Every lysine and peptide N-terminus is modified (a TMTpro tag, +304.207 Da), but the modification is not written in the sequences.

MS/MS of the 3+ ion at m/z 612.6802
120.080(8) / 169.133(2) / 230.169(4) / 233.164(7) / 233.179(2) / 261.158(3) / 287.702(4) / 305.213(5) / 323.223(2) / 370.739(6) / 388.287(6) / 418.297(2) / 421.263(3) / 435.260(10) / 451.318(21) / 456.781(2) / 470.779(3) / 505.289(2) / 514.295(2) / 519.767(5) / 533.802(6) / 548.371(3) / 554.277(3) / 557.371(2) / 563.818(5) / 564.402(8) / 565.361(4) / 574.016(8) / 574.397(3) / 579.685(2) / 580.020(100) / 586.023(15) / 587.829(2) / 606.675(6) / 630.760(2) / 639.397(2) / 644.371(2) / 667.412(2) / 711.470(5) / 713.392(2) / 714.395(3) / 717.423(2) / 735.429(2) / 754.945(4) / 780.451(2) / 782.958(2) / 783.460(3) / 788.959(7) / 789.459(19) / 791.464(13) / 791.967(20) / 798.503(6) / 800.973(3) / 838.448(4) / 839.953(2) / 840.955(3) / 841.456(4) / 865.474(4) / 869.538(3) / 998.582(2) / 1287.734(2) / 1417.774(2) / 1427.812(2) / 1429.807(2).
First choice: LRPS[Phospho]EASFLK
Chance of being right: 98%
PTMs: phosphorylation on S4; Theoretical neutral mass: 1835.0203 Da; Precursor error: -0.8 ppm; Bond coverage: 8 of 9; Order not fixed by the main ion series: P3-S4
Fragment annotation: imm. F at 120.080; int(FL-CO) at 233.164; int(FL) at 261.158; b(2)^2 at 287.702; intact tag at 305.213; b(4)-H3PO4^2 at 370.739; b(1) at 418.297; b(5)-H3PO4^2 at 435.260; y(1) at 451.318; b(6)-H3PO4^2 at 470.779; b(7)-H3PO4^2 at 514.295; b(6)^2 at 519.767; b(7)-H2O^2 at 554.277; b(2)-NH3 at 557.371; y(2) at 564.402; b(2) at 574.397; prec-H3PO4^3 at 580.020; b(8)-H3PO4^2 at 587.829; prec-H2O^3 at 606.675; b(9)-H3PO4^2 at 644.371; y(3) at 711.470; y(4) at 798.503; b(4) at 838.448; y(5) at 869.538; y(6) at 998.582; b(9)-H3PO4 at 1287.734

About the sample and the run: Recorded for this sample: fraction: 1. enzyme=trypsin. Fragmentation by HCD.